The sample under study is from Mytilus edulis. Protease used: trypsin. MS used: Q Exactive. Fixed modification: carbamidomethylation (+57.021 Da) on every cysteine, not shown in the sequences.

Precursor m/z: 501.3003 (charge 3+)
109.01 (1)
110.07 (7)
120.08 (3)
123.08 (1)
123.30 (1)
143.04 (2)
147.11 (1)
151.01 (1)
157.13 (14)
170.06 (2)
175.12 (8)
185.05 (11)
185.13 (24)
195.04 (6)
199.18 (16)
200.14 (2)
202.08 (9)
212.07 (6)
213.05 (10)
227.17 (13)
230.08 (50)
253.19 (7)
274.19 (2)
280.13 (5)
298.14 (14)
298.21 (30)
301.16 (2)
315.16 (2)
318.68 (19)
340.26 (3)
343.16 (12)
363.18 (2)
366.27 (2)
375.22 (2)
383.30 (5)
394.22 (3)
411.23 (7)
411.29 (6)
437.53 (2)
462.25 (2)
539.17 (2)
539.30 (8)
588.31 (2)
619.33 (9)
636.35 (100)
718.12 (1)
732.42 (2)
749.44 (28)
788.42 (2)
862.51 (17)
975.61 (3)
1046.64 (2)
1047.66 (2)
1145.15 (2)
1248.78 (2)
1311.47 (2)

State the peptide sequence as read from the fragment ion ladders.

Neutral mass 1500.879 Da (precursor m/z 501.3003, 3+).

Starting from water plus a proton (19.018), the y series reads from the C-terminus:
y1 175.12: +156.10 = R
y2 274.19: +99.07 = V
y4 539.30: +265.11 = a gap (could be H + Q, in either order)
y5 636.35: +97.05 = P
y6 749.44: +113.09 = L/I
y7 862.51: +113.07 = L/I
y8 975.61: +113.10 = L/I
y9 1046.64: +71.03 = A
Final y -> MH+: 455.25 = a gap, left open

Take a proton (1.007) as the start and read the b series from the N-terminus:
b2 230.08: +229.07 = a gap (could be D + N, in either order)
b3 343.16: +113.08 = L/I

From b 343.16, y 1046.64 and the neutral mass: 113.09 = L/I

That gives [229.07]LLALLLP[265.11]VR; these steps do not settle the rest. L is written for L/I.

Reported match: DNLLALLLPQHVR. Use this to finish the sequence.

229.07 Da is DN, whose residues add up to 229.070.
265.11 Da is QH, whose residues add up to 265.117.
Peptide mass: 1500.878 Da (calculated).

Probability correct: 99%
Assigned peaks: 175.12 [y1]; 274.19 [y2]; 539.30 [y4]; 636.35 [y5]; 318.68 [y5^2]; 749.44 [y6]; 375.22 [y6^2]; 862.51 [y7]; 975.61 [y8]; 1046.64 [y9]; 230.08 [b2]; 343.16 [b3]; 394.22 [y3-NH3]; 619.33 [y5-NH3]; 732.42 [y6-NH3]; 212.07 [b2-H2O]; 213.05 [b2-NH3]; 202.08 [a2]; 315.16 [a3]; 157.13 [int LA-CO]; 185.13 [int LA]; 199.18 [int LL-CO]; 227.17 [int LL]; 298.21 [int LLA]; 340.26 [int LLL]; 363.18 [int PQH]; 411.29 [int LLAL]; 462.25 [int PQHV]; 110.07 [immonium H]